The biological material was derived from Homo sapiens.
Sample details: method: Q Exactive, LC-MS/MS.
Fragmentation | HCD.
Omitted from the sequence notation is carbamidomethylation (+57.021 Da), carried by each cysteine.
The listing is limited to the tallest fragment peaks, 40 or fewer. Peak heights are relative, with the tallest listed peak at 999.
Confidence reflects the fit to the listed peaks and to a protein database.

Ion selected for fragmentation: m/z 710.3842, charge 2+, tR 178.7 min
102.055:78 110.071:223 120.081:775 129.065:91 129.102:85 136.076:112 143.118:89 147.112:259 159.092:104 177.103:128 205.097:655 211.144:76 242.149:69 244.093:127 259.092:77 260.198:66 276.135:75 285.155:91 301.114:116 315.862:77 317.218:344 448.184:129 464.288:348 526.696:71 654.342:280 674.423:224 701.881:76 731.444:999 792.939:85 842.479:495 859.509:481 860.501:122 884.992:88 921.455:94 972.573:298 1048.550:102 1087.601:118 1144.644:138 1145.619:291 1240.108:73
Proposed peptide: FGAGDLQGPLFGLK, very high
Mods: none | Molecular formula: C67H102N16O18 | Precursor mass error: -1.4 ppm | Explained intensity: 75% | Backbone bonds with an ion: 11 of 13 | Taxon: Homo sapiens | Precursor neutral mass: 1418.754 Da | Stretches of unproven order: F1-G2, P9-L10
Assigned peaks:
102.055 78 unknown
110.071 223 unknown
120.081 775 immonium F
129.065 91 internal GA
129.102 85 y1-H2O
136.076 112 unknown
143.118 89 unknown
147.112 259 y1
159.092 104 unknown
177.103 128 a2
205.097 655 b2
211.144 76 internal PL
242.149 69 internal LQ
244.093 127 internal AGD
259.092 77 unknown
260.198 66 y2
276.135 75 b3
285.155 91 unknown
301.114 116 internal GAGD
315.862 77 unknown
317.218 344 y3
448.184 129 b5
464.288 348 y4
526.696 71 unknown
654.342 280 unknown
674.423 224 y6
701.881 76 precursor-NH3 2+
731.444 999 y7
792.939 85 unknown
842.479 495 y8-NH3
859.509 481 y8
860.501 122 unknown
884.992 88 unknown
921.455 94 unknown
972.573 298 y9
1048.550 102 unknown
1087.601 118 y10
1144.644 138 y11
1145.619 291 unknown
1240.108 73 unknown